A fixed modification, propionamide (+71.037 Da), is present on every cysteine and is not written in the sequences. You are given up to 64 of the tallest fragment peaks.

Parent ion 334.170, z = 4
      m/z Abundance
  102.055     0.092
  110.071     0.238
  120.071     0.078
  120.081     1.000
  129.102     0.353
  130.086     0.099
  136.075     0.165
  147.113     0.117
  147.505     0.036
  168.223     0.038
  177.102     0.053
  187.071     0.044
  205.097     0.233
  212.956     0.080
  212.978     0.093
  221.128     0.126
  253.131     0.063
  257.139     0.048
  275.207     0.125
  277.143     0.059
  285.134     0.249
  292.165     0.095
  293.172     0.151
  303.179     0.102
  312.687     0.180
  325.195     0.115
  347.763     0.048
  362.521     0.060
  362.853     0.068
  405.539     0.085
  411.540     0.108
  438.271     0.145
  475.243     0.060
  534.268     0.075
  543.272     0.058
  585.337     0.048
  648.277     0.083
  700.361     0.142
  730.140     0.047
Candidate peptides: {"TFHTFDFYKK": "99%"}
Modifications: none
Monoisotopic mass: 1332.6503 Da
Matched intensity: 69%
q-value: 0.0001
Protein's organism: Bos taurus
Assigned peaks: imm(F) (120.08), y1-H2O (129.10), FH internal (285.13), imm(H) (110.07), imm(Y) (136.08), y4++ (293.17), y3 (438.27), y5 (700.36), a2 (221.13), y2 (275.21), y1 (147.11), y9+++ (411.54), y1-NH3 (130.09), YK internal (292.17), y8-H2O++ (534.27), y8+++ isotope (362.85), y8+++ (362.52), y8++ (543.27), FH-CO internal (257.14), y4 (585.34)

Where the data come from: The sample material stems from Bos taurus. Protein digestion was performed with trypsin. The instrument in this experiment was Q Exactive HF.